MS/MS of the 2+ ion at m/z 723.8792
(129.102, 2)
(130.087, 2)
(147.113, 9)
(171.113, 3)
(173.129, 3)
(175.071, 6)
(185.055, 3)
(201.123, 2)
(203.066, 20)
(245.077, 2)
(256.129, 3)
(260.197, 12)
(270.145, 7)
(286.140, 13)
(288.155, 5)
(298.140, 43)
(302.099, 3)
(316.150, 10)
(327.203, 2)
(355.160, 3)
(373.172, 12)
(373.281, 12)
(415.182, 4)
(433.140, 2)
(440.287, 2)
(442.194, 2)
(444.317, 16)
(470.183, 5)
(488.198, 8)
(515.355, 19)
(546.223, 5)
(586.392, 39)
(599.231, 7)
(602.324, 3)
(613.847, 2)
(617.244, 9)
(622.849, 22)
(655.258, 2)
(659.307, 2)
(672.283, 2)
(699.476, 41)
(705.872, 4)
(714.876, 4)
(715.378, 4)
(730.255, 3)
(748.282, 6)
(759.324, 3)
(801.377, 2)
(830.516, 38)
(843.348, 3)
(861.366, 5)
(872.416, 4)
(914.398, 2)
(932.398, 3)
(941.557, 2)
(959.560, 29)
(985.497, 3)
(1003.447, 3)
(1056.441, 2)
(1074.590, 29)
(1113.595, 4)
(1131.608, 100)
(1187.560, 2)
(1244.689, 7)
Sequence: DSLGDEMLAAALLK (0.99)
Molecular formula: C62H107N15O22S
Error: +0.2 ppm
Backbone bonds with an ion: 12 of 13
Assignments: 147.113 (y1) | 260.197 (y2) | 373.281 (y3) | 444.317 (y4) | 515.355 (y5) | 586.392 (y6) | 699.476 (y7) | 830.516 (y8) | 959.560 (y9) | 1074.590 (y10) | 1131.608 (y11) | 1244.689 (y12) | 622.849 (y12++) | 203.066 (b2) | 316.150 (b3) | 373.172 (b4) | 488.198 (b5) | 617.244 (b6) | 748.282 (b7) | 861.366 (b8) | 932.398 (b9) | 1003.447 (b10) | 1187.560 (b12) | 129.102 (y1-H2O) | 130.087 (y1-NH3) | 941.557 (y9-H2O) | 1113.595 (y11-H2O) | 613.847 (y12-H2O++) | 185.055 (b2-H2O) | 298.140 (b3-H2O) | 355.160 (b4-H2O) | 470.183 (b5-H2O) | 599.231 (b6-H2O) | 843.348 (b8-H2O) | 914.398 (b9-H2O) | 175.071 (a2) | 288.155 (a3) | 714.876 (parent-H2O++) | 171.113 (internal LG) | 173.129 (internal SL-CO) | 201.123 (internal SL) | 245.077 (internal DE) | 286.140 (internal LGD) | 302.099 (internal GDE) | 327.203 (internal LAAA) | 415.182 (internal LGDE) | 433.140 (internal GDEM) | 715.378 (parent-H2O++ iso1)

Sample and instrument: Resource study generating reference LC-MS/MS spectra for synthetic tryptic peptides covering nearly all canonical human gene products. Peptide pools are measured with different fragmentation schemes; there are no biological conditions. Recorded for this sample: run type: standard. Peptide fragmentation: HCD. The sample consists of synthetic peptides.